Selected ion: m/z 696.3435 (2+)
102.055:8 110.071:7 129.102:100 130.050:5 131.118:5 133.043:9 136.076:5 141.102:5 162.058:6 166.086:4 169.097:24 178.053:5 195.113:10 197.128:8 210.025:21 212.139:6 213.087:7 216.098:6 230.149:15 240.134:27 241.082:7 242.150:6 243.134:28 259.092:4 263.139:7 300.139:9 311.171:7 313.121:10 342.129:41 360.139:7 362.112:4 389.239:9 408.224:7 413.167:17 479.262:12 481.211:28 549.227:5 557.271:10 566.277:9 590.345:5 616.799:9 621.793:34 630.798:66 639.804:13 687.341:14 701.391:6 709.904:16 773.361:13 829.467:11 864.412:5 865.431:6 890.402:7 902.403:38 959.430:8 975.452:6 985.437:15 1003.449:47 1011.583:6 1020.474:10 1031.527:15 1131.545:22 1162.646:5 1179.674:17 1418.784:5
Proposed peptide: LQDRMEETKEL
Confidence: 0.99
Other contenders: none close
Mods: none | Chemical formula: C57H98N16O22S | Intensity explained: 42% | Backbone bonds with an ion: 7 of 10 | Residues the ladder does not order: D3-E6
Fragment ions: 389.24 = y3, 639.80 = y10++, 242.15 = b2, 773.36 = b6, 902.40 = b7, 1003.45 = b8, 1131.55 = b9, 566.28 = b9++, 630.80 = b10++, 243.13 = y2-H2O, 985.44 = b8-H2O, 557.27 = b9-H2O++, 621.79 = b10-H2O++, 975.45 = a8, 687.34 = parent-H2O++, 342.13 = int(EET-H2O), 360.14 = int(EET), 102.06 = Imm-E

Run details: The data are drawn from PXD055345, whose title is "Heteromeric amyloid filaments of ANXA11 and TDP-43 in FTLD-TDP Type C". This sample is of Homo sapiens origin. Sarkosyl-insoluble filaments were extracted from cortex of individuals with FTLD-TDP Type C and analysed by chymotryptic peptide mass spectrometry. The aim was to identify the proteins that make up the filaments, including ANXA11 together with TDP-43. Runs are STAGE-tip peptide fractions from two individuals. Sample conditions: material: prefrontal cortex, sarkosyl-insoluble filament extract; clinical group: FTLD-TDP type C; extract: sarkosyl-insoluble, chymotrypsin digest; fraction: 1. The sample was digested using chymotrypsin. Fragmentation: HCD; instrument: Q Exactive Plus.